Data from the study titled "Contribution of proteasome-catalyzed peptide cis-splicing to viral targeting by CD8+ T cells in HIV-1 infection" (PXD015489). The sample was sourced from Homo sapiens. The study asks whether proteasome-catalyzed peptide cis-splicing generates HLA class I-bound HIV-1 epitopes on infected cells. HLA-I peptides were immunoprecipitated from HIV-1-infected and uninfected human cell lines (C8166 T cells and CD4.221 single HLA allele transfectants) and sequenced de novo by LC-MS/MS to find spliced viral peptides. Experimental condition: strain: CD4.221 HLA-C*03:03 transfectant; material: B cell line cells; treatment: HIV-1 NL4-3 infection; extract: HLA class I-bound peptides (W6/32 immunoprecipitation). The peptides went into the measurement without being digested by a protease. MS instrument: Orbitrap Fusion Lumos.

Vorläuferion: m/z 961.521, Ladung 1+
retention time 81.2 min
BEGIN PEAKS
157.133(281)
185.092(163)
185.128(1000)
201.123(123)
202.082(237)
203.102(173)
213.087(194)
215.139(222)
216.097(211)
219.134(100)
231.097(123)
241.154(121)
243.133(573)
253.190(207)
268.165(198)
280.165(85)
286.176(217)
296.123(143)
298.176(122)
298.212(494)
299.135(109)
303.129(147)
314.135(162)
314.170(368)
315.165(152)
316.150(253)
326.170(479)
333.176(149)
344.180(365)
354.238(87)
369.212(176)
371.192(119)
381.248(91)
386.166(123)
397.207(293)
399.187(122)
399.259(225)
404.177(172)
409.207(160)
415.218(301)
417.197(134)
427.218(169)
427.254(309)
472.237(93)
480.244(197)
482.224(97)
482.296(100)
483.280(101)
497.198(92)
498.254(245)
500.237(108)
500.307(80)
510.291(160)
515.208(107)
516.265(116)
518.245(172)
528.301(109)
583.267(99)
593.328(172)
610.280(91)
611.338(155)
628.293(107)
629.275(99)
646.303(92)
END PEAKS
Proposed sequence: LALETTNSL
Probability: 0.98
Other possibilities: none found
PTMs: none; Theoretical neutral mass: 960.5128 Da; Intensity explained: 45%; Cleavages seen: 6 of 8; Protein: SURP and G-patch domain-containing protein 2 (SUGP2, Q8IX01); Protein positions: 467-475; Taxon: Homo sapiens; Neutral mass: 960.514 Da; Residues the ladder does not order: L1-A2, S8-L9
Identified fragments: 157.133 is a_2; 185.128 is b_2; 201.123 is y_2-H2O; 219.134 is y_2; 298.212 is b_3; 303.129 is TNS internal; 314.170 is ALE internal; 315.165 is y_3-H2O; 326.170 is LET-H2O internal; 333.176 is y_3; 344.180 is LET internal; 399.259 is a_4; 404.177 is TTNS internal; 415.218 is ALET internal; 417.197 is y_4-NH3; 427.254 is b_4; 500.307 is a_5; 510.291 is b_5-H2O; 518.245 is y_5-NH3; 528.301 is b_5; 611.338 is b_6-H2O; 646.303 is y_6-H2O